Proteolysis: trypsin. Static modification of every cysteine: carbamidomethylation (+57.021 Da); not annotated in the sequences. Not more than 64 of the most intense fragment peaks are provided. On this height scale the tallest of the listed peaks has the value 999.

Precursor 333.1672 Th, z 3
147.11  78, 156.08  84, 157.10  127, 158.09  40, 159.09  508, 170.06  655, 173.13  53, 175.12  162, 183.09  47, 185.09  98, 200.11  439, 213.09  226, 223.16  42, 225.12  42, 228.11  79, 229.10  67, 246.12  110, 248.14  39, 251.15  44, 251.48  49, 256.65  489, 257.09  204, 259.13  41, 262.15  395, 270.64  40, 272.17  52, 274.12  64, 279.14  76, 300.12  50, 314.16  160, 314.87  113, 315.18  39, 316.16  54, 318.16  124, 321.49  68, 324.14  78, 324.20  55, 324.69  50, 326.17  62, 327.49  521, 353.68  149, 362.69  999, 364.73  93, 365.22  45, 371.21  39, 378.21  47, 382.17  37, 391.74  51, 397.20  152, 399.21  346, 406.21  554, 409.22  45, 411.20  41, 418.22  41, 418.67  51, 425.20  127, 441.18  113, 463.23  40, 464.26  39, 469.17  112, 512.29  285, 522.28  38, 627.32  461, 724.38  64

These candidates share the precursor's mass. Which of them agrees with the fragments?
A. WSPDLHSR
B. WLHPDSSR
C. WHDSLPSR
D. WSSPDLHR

The answer is A, WSPDLHSR. b and y ions that find a matching peak: 12 for A, 3 for B, 3 for C and 6 for D.

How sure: 99%
Peak annotations: {"y6^2": 362.69, "y7^2": 406.21, "prec-NH3^3": 327.49, "W immonium": 159.09, "y4^2": 256.65, "y5": 627.32, "y3^2": 200.11, "y2": 262.15, "y3": 399.21, "y4": 512.29, "internal PD": 213.09, "y1": 175.12, "y5^2": 314.16, "y7-H2O^2": 397.20, "y6-H2O^2": 353.68, "internal SP-CO": 157.10, "a2": 246.12, "internal SP": 185.09, "b2": 274.12, "y6": 724.38, "internal PDL": 326.17, "internal SPD": 300.12, "internal LH": 251.15, "internal LH-CO": 223.16, "y1-NH3": 158.09, "internal PDLH": 463.23, "y4-NH3^2": 248.14}